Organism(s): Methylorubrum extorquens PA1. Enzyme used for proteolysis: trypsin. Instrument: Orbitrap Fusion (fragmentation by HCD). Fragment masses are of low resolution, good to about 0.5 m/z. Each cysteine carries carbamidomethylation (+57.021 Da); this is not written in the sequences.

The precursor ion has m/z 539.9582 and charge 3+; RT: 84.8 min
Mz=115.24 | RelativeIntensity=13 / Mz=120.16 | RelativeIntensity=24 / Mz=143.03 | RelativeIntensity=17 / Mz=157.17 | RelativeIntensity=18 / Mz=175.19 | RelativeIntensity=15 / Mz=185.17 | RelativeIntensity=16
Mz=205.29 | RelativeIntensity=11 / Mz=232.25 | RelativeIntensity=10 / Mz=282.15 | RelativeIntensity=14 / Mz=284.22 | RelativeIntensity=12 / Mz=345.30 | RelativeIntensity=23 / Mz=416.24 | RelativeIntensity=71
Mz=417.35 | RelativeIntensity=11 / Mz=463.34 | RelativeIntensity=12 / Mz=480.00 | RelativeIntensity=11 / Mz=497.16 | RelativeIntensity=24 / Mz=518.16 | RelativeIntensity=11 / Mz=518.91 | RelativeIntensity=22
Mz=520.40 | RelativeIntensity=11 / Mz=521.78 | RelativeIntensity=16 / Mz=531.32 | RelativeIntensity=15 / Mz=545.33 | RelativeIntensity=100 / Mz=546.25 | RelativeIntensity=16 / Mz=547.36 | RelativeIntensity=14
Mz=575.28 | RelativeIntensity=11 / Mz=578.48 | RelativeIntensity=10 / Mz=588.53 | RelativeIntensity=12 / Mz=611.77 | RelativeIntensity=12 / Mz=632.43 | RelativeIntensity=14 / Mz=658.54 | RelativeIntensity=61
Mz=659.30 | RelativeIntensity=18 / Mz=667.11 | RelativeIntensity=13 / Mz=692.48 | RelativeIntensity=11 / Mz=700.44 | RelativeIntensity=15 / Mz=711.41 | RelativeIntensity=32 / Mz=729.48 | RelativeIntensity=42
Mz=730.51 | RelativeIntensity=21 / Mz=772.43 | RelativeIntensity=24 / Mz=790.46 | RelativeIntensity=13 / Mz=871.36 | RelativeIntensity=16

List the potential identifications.
  AAGFGDIGTVALEAGLR	0.99

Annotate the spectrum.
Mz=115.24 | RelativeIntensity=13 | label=a(2) / Mz=120.16 | RelativeIntensity=24 | label=imm. F / Mz=143.03 | RelativeIntensity=17 | label=b(2) / Mz=157.17 | RelativeIntensity=18 | label=y(1)-H2O / Mz=175.19 | RelativeIntensity=15 | label=y(1) / Mz=185.17 | RelativeIntensity=16 | label=unassigned
Mz=205.29 | RelativeIntensity=11 | label=unassigned / Mz=232.25 | RelativeIntensity=10 | label=unassigned / Mz=282.15 | RelativeIntensity=14 | label=unassigned / Mz=284.22 | RelativeIntensity=12 | label=unassigned / Mz=345.30 | RelativeIntensity=23 | label=y(3) / Mz=416.24 | RelativeIntensity=71 | label=y(4)
Mz=417.35 | RelativeIntensity=11 | label=y(4) isotope / Mz=463.34 | RelativeIntensity=12 | label=unassigned / Mz=480.00 | RelativeIntensity=11 | label=unassigned / Mz=497.16 | RelativeIntensity=24 | label=unassigned / Mz=518.16 | RelativeIntensity=11 | label=unassigned / Mz=518.91 | RelativeIntensity=22 | label=unassigned
Mz=520.40 | RelativeIntensity=11 | label=unassigned / Mz=521.78 | RelativeIntensity=16 | label=unassigned / Mz=531.32 | RelativeIntensity=15 | label=unassigned / Mz=545.33 | RelativeIntensity=100 | label=y(5) / Mz=546.25 | RelativeIntensity=16 | label=y(5) isotope / Mz=547.36 | RelativeIntensity=14 | label=unassigned
Mz=575.28 | RelativeIntensity=11 | label=unassigned / Mz=578.48 | RelativeIntensity=10 | label=unassigned / Mz=588.53 | RelativeIntensity=12 | label=unassigned / Mz=611.77 | RelativeIntensity=12 | label=unassigned / Mz=632.43 | RelativeIntensity=14 | label=b(7) / Mz=658.54 | RelativeIntensity=61 | label=y(6)
Mz=659.30 | RelativeIntensity=18 | label=unassigned / Mz=667.11 | RelativeIntensity=13 | label=unassigned / Mz=692.48 | RelativeIntensity=11 | label=unassigned / Mz=700.44 | RelativeIntensity=15 | label=unassigned / Mz=711.41 | RelativeIntensity=32 | label=y(7)-H2O / Mz=729.48 | RelativeIntensity=42 | label=y(7)
Mz=730.51 | RelativeIntensity=21 | label=y(7) isotope / Mz=772.43 | RelativeIntensity=24 | label=b(9)-H2O / Mz=790.46 | RelativeIntensity=13 | label=b(9) / Mz=871.36 | RelativeIntensity=16 | label=unassigned

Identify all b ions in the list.
b2, b7 and b9.

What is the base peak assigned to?
m/z 545.33: y(5), the last 5 residues (EAGLR), charge 1+.